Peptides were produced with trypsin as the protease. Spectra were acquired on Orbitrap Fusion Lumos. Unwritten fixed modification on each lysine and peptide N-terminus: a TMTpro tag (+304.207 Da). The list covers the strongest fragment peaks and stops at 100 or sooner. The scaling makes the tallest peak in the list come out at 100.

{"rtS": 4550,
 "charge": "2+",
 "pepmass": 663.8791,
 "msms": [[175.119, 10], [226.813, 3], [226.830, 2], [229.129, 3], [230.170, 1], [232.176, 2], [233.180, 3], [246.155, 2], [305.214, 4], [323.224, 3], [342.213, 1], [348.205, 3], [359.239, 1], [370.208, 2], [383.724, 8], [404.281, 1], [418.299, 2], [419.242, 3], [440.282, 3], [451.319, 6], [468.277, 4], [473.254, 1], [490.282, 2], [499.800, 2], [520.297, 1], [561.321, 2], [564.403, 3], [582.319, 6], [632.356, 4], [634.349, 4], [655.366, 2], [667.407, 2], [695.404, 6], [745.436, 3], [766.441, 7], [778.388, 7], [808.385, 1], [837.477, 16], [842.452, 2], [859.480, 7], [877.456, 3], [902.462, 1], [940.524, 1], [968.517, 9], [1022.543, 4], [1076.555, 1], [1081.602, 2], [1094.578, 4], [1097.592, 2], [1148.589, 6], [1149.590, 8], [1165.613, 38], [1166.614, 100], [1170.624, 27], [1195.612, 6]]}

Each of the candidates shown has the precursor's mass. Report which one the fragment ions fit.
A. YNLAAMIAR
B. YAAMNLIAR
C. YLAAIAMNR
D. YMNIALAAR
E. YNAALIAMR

YNLAAMIAR, candidate A.

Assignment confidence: 0.99
Explained peaks:
175.119 → y1
229.129 → y2-NH3
246.155 → y2
305.214 → tag ion
342.213 → y3-NH3
359.239 → y3
370.208 → int. NLAA
440.282 → a1
468.277 → b1
473.254 → y4-NH3
490.282 → y4
561.321 → y5
582.319 → b2
632.356 → y6
655.366 → parent-NH3++
667.407 → a3
695.404 → b3
745.436 → y7
766.441 → b4
837.477 → b5
842.452 → y8-NH3
859.480 → y8
940.524 → a6
968.517 → b6
1081.602 → b7